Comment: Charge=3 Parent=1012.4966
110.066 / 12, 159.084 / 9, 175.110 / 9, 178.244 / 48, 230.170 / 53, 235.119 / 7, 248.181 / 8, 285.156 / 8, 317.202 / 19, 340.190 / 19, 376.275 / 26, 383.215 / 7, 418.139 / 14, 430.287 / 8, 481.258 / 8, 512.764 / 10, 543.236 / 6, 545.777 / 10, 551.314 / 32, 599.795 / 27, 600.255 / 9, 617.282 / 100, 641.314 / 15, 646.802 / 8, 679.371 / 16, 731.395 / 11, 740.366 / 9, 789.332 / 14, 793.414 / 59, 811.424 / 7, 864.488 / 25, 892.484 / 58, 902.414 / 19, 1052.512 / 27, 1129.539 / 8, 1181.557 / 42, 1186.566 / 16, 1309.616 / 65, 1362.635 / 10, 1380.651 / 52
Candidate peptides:
1) [TMT6plex]-SPHQNVC[Carbamidomethyl]EQAVWALGNIIGDGPQC[Carbamidomethyl]R (prob. 99%)
Modifications: a TMT 6/10/11-plex tag on the N-terminus, carbamidomethylation on C7 and carbamidomethylation on C24 | Molecular formula: C126[13C]4H204N39[15N]O40S2 | Bonds covered: 15 of 24 | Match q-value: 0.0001
Peak annotations: y(5) (617.282); b(9) (1309.616); b(5) (793.414); b(6) (892.484); tag ion (230.170); b(10) (1380.651); b(8) (1181.557); b(3) (551.314); b(7) (1052.512); a(6) (864.488); b(4)^2 (340.190); y(8) (902.414); b(1) (317.202); y(11) (1186.566); b(4) (679.371); internal C[Carbamidomethyl]EQ (418.139); y(7) (789.332); b(10)-18 (1362.635); y(5)-17 (600.255); b(11)^2 (740.366); internal LGN (285.156); b(9)-17^2 (646.802); y(10) (1129.539); internal PH (235.119); y(4)-17 (543.236)

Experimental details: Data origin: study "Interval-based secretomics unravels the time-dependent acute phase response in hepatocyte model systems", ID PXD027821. The sample was sourced from Homo sapiens. The sample: material: secretome (cell culture supernatant). Digest: trypsin. MS/MS acquired on Q Exactive.